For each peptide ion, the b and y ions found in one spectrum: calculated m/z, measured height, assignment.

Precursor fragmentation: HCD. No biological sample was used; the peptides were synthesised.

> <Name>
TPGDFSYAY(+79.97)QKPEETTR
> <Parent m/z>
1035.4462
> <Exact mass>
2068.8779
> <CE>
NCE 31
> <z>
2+
Peak m/z,Relative,assignment
175.119,14,y(1)
199.108,3,b(2)
276.167,3,y(2)
371.156,13,b(4)
377.214,6,y(3)
506.257,11,y(4)
518.225,5,b(5)
635.299,4,y(5)
732.352,100,y(6)
733.322,14,y(11)++
768.320,4,b(7)
776.838,12,y(12)++
839.357,6,b(8)
850.372,22,y(13)++
860.447,23,y(7)
907.885,6,y(14)++
936.396,56,y(15)++
984.922,44,y(16)++
988.506,12,y(8)
1082.387,5,b(9)
1210.445,4,b(10)
1231.535,23,y(9)
1302.573,25,y(10)
1338.540,4,b(11)
1465.636,17,y(11)
1552.668,16,y(12)

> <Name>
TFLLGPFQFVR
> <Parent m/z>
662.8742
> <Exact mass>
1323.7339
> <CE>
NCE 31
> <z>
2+
Peak m/z,Relative,assignment
175.119,9,y(1)
249.123,92,b(2)
274.187,2,y(2)
362.207,45,b(3)
397.221,8,y(6)++
421.256,4,y(3)
425.732,5,y(7)++
475.292,2,b(4)
482.274,3,y(8)++
549.314,3,y(4)
696.383,4,y(5)
793.436,42,y(6)
850.457,100,y(7)
963.541,49,y(8)
1076.625,22,y(9)

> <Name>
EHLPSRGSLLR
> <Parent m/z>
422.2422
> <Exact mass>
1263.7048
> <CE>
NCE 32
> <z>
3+
Peak m/z,Relative,assignment
175.119,11,y(1)
267.109,17,b(2)
380.193,4,b(3)
394.741,3,y(7)++
443.267,100,y(8)++
499.809,53,y(9)++
545.341,6,y(5)
568.338,3,y(10)++

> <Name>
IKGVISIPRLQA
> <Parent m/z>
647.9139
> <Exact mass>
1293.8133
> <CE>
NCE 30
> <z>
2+
Peak m/z,Relative,assignment
242.186,29,b(2)
299.208,7,b(3)
398.276,21,b(4)
487.299,2,y(4)
511.360,9,b(5)
584.352,35,y(5)
591.372,55,y(11)++
598.392,5,b(6)
603.390,3,b(11)++
697.436,10,y(6)
711.476,6,b(7)
784.468,65,y(7)
897.552,66,y(8)
964.630,2,b(9)
996.620,10,y(9)
1053.641,100,y(10)
1181.736,1,y(11)

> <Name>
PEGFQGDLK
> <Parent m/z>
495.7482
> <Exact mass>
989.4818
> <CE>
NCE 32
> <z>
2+
Peak m/z,Relative,assignment
147.113,52,y(1)
227.103,58,b(2)
260.197,72,y(2)
284.124,20,b(3)
375.224,6,y(3)
431.193,8,b(4)
432.245,22,y(4)
559.251,5,b(5)
560.304,13,y(5)
707.372,17,y(6)
731.299,34,b(7)
764.394,100,y(7)
893.436,77,y(8)

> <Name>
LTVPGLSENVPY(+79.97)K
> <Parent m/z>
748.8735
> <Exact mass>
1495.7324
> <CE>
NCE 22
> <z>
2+
Peak m/z,Relative,assignment
215.139,4,b(2)
314.207,2,b(3)
487.195,21,y(3)
581.366,2,b(6)
592.273,100,y(10)++
641.808,20,y(11)++
829.349,1,y(6)
916.381,6,y(7)
1010.552,9,b(10)
1029.465,1,y(8)
1086.487,2,y(9)
1183.539,35,y(10)
1282.608,1,y(11)

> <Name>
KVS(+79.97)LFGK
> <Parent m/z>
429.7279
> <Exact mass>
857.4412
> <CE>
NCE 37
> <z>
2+
Peak m/z,Relative,assignment
147.113,65,y(1)
204.134,100,y(2)
228.171,23,b(2)
351.203,63,y(3)
464.287,9,y(4)

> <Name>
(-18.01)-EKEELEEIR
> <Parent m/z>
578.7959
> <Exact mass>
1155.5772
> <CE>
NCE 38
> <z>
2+
Peak m/z,Relative,assignment
175.119,54,y(1)
240.134,99,b(2)
288.203,100,y(2)
369.177,52,b(3)
417.246,48,y(3)
498.219,22,b(4)
523.280,2,y(8)++
546.288,89,y(4)
611.304,4,b(5)
659.372,94,y(5)
740.346,1,b(6)
788.415,71,y(6)
869.389,1,b(7)
917.457,68,y(7)

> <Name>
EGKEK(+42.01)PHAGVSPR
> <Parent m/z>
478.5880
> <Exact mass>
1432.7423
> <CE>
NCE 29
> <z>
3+
Peak m/z,Relative,assignment
175.119,5,y(1)
187.071,1,b(2)
272.172,5,y(2)
293.669,2,y(6)++
315.166,2,b(3)
359.204,13,y(3)
362.198,30,y(7)++
410.725,61,y(8)++
424.717,11,b(7)++
444.209,3,b(4)
458.272,10,y(4)
460.235,4,b(8)++
495.778,31,y(9)++
515.294,88,y(5)
560.299,37,y(10)++
581.796,2,b(11)++
586.331,100,y(6)
614.314,4,b(5)
624.346,13,y(11)++
630.323,1,b(12)++
652.857,11,y(12)++
723.390,13,y(7)
820.442,20,y(8)

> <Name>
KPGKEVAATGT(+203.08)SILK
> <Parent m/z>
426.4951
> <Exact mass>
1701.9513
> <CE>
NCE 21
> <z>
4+
Peak m/z,Relative,assignment
147.113,40,y(1)
226.155,25,b(2)
260.197,10,y(2)
320.195,35,b(6)++
355.713,82,b(7)++
391.232,100,b(8)++
441.756,61,b(9)++
470.267,8,b(10)++
639.382,21,b(6)
710.420,37,b(7)
781.457,35,b(8)

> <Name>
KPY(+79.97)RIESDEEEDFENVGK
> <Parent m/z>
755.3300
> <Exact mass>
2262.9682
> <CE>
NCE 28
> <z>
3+
Peak m/z,Relative,assignment
147.113,27,y(1)
204.134,45,y(2)
303.203,9,y(3)
417.246,12,y(4)
434.210,34,b(6)++
535.239,56,b(8)++
599.761,36,b(9)++
664.282,40,b(10)++
693.357,27,y(6)
728.803,30,b(11)++
786.317,79,b(12)++
808.384,32,y(7)
859.851,30,b(13)++
924.372,49,b(14)++
937.426,33,y(8)
981.394,80,b(15)++
1030.928,40,b(16)++
1059.439,13,b(17)++
1068.444,100,y(17)++
1069.471,11,b(8)
1310.538,9,y(11)

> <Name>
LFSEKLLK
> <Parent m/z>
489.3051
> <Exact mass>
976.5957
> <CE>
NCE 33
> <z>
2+
Peak m/z,Relative,assignment
147.113,23,y(1)
260.197,10,y(2)
261.160,15,b(2)
359.229,7,y(6)++
373.281,10,y(3)
432.763,24,y(7)++
501.376,11,y(4)
605.329,13,b(5)
630.419,9,y(5)
717.451,100,y(6)
831.497,3,b(7)
864.519,47,y(7)

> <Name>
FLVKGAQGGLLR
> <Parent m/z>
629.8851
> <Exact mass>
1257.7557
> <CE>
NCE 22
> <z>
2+
Peak m/z,Relative,assignment
175.119,10,y(1)
261.160,48,b(2)
360.228,23,b(3)
450.275,68,y(9)++
488.323,10,b(4)
499.809,81,y(10)++
515.330,10,y(5)
545.345,10,b(5)
556.351,13,y(11)++
616.382,6,b(6)
643.389,6,y(6)
714.426,13,y(7)
744.440,6,b(7)
771.447,100,y(8)
899.542,39,y(9)
998.611,16,y(10)
1084.651,6,b(11)